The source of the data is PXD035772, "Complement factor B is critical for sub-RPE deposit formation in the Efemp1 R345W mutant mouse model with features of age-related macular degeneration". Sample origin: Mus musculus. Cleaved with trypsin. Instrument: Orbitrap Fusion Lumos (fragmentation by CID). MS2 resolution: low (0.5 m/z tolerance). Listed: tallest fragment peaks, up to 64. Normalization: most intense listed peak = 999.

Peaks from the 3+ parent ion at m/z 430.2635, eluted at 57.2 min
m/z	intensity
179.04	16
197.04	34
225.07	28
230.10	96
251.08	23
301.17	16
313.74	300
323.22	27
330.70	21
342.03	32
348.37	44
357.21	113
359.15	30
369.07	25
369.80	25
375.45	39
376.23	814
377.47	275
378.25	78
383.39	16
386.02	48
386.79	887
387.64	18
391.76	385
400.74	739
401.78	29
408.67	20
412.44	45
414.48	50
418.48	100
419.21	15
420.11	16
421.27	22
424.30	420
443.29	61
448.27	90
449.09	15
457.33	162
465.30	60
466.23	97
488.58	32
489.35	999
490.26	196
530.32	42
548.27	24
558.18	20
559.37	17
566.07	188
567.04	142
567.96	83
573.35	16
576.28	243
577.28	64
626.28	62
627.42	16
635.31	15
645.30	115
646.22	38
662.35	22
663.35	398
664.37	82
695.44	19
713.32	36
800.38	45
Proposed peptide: (tmt)-AFQSHLK(tmt) (confidence 0.99)
Chemical formula: C54[13C]8H99N13[15N]2O14 | Calculated monoisotopic mass: 1287.7705 Da | Precursor error: -1.4 ppm | Intensity explained: 64% | Order taken from the database: none
Peaks accounted for:
179.04	16	n/a
197.04	34	n/a
225.07	28	n/a
230.10	96	n/a
251.08	23	n/a
301.17	16	b1
313.74	300	y3++
323.22	27	n/a
330.70	21	n/a
342.03	32	n/a
348.37	44	n/a
357.21	113	y4++
359.15	30	n/a
369.07	25	n/a
369.80	25	n/a
375.45	39	n/a
376.23	814	y1
377.47	275	n/a
378.25	78	n/a
383.39	16	n/a
386.02	48	n/a
386.79	887	n/a
387.64	18	n/a
391.76	385	b5-H2O++
400.74	739	b5++
401.78	29	n/a
408.67	20	n/a
412.44	45	n/a
414.48	50	n/a
418.48	100	n/a
419.21	15	n/a
420.11	16	n/a
421.27	22	y5++
424.30	420	parent-H2O+++
443.29	61	n/a
448.27	90	b2
449.09	15	b2 iso1
457.33	162	b6++
465.30	60	n/a
466.23	97	n/a
488.58	32	n/a
489.35	999	y2
490.26	196	y2 iso1
530.32	42	n/a
548.27	24	a3
558.18	20	n/a
559.37	17	n/a
566.07	188	n/a
567.04	142	n/a
567.96	83	n/a
573.35	16	n/a
576.28	243	b3
577.28	64	b3 iso1
626.28	62	n/a
627.42	16	n/a
635.31	15	n/a
645.30	115	b4-H2O
646.22	38	b4-H2O iso1
662.35	22	n/a
663.35	398	b4
664.37	82	b4 iso1
695.44	19	n/a
713.32	36	n/a
800.38	45	b5